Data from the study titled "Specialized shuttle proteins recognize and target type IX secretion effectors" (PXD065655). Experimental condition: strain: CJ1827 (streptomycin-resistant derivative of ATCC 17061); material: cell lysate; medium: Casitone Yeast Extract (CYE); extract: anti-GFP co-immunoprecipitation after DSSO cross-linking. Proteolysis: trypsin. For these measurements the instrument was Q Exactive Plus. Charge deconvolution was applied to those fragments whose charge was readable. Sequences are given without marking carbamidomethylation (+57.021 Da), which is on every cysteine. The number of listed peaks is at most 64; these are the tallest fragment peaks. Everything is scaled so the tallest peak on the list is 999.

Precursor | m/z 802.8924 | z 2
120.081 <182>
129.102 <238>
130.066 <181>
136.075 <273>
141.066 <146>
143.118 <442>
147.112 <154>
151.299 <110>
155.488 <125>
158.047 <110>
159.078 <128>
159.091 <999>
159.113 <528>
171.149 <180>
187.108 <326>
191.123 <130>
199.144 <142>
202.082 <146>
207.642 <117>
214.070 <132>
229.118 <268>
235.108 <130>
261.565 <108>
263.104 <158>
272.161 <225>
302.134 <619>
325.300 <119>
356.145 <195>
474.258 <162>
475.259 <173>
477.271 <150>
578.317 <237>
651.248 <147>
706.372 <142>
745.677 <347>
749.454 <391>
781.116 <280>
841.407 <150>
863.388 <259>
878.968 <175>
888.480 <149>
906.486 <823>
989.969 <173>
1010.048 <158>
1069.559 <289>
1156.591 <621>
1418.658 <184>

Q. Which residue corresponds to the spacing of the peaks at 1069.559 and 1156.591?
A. For a gap of 87.032, the match is serine (S), with residue mass 87.032.

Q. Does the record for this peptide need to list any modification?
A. Nope.

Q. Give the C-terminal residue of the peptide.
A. The residue is lysine (K).

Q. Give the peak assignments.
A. y1 at 147.11, y5 at 477.27, y6 at 578.32, y7 at 706.37, y9 at 906.49, y10 at 1069.56, y11 at 1156.59, y13 at 1418.66, b2 at 187.11, b3 at 302.13, y1-H2O at 129.10, y9-H2O at 888.48, a2 at 159.11, int SA-H2O at 141.07, int SA at 159.08, int FS at 235.11, int DF at 263.10, immonium F at 120.08, immonium Y at 136.08

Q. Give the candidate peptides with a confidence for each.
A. SVDFSYSIQTSATAK
Confidence: near certain